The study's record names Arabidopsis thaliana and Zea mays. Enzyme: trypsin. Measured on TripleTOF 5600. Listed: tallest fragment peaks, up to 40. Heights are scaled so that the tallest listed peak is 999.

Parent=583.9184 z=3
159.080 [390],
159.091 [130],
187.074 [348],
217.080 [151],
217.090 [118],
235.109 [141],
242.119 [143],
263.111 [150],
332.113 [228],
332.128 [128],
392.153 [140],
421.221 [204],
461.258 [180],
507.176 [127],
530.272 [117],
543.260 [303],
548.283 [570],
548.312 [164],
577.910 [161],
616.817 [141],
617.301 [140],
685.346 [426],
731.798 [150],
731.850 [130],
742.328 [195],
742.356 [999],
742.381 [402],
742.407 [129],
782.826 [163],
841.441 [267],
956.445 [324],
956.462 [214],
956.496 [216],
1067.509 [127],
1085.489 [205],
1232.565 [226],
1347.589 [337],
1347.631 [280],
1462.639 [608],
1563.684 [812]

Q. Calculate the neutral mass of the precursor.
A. The calculation (m/z − 1.00728) × 3 returns 1748.733 Da.

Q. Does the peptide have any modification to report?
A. None to report.

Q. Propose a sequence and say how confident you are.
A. DATDDFEDVGHSNTAR (99%)

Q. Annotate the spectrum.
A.
159.080,a2
187.074,b2
217.080,TD internal
332.113,TDD internal
392.153,DFE internal
421.221,y8^2
461.258,y4
507.176,DDFE internal
530.272,y5-H2O
543.260,y10^2
548.283,y5
577.910,p-H2O^3
685.346,y6
731.798,y13^2
742.356,y7
841.441,y8
956.462,y9
1067.509,y10-H2O
1085.489,y10
1232.565,y11
1347.589,y12
1462.639,y13
1563.684,y14